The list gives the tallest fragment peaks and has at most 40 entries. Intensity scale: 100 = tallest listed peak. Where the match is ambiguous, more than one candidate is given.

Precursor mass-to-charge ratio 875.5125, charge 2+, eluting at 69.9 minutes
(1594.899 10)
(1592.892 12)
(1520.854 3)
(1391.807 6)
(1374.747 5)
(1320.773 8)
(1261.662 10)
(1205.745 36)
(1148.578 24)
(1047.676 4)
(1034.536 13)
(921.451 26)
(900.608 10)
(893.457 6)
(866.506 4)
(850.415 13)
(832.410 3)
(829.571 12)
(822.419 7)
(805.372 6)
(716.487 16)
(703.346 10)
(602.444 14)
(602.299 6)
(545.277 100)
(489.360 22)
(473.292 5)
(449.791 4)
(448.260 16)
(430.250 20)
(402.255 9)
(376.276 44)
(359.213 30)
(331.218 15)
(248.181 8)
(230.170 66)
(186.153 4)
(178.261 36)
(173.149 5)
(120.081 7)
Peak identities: b3 545.277 | tag ion 230.170 | y1 376.276 | y9 1205.745 | b1 359.213 | b7 921.451 | b9 1148.578 | y2 489.360 | b2 430.250 | y4 716.487 | a1 331.218 | y3 602.444 | b8 1034.536 | b6 850.415 | y5 829.571 | b5 703.346 | b10 1261.662 | y6 900.608 | a2 402.255 | y10 1320.773 | a6 822.419 | imm(F) 120.081 | y11 1391.807 | a7 893.457 | b4 602.299 | b11 1374.747 | y7 1047.676 | precursor-H2O^2 866.506 | b6-H2O 832.410
Putative peptide: [TMT6plex]-EAN[Deamidated]GTFALNLLK[TMT6plex], confident, 99%
PTMs: a TMT 6/10/11-plex tag on the N-terminus, deamidation on N3 and a TMT 6/10/11-plex tag on K12; Molecular formula: C74[13C]8H134N16[15N]2O23; Calculated mass: 1749.0078 Da; Share of listed intensity explained: 83%; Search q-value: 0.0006; Neutral mass: 1749.010 Da; Order not shown by the fragments: none

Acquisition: Taxonomy: Cricetulus griseus. Conditions of this sample: tmt channels: CHO-K1-IgG cells, CHL-YN-IgG cells, lung tissue (triplicates); fraction: 12. Proteolytic enzyme: trypsin. Instrument: Orbitrap Fusion Lumos; fragmentation: HCD.